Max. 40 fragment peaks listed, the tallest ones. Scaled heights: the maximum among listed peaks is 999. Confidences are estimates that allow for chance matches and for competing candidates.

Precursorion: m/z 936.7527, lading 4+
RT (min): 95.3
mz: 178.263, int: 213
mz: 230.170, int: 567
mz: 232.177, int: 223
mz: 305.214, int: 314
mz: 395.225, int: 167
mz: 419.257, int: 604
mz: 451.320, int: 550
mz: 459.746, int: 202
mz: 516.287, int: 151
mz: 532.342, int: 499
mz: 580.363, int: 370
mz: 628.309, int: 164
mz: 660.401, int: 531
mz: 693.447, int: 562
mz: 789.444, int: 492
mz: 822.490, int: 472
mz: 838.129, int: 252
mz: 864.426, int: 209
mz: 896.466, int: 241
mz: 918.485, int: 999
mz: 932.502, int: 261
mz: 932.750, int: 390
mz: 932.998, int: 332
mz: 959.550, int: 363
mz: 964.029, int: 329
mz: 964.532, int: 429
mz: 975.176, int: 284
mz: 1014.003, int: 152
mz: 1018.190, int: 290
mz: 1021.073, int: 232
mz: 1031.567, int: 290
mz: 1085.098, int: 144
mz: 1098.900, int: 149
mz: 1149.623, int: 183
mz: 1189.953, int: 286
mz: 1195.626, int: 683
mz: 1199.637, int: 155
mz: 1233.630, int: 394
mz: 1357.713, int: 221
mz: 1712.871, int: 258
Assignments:
- 305.214: whole tag
- 419.257: b1+
- 451.320: y1+
- 532.342: b2+
- 580.363: y2+
- 660.401: b3+
- 693.447: y3+
- 789.444: b4+
- 822.490: y4+
- 918.485: b5+
- 932.502: parent-NH3++++
- 932.750: parent-NH3++++ isotope
- 932.998: parent-NH3++++ 2nd isotope
- 959.550: y5+
- 1031.567: b6+
- 1199.637: y16++
- 1233.630: b8+
Candidate: (+304.21)-NLQEEISDLTEQLGEGGK(+304.21)NVHELEK(+304.21) and a sodium ion in place of a proton (+21.982 Da), position not fixed by the fragments (90%)
Precursor neutral mass: 3742.982 Da

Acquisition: Organism: Mus musculus. Recorded for this sample: material: heart. For digestion, trypsin was used. Instrument: Orbitrap Fusion Lumos, HCD.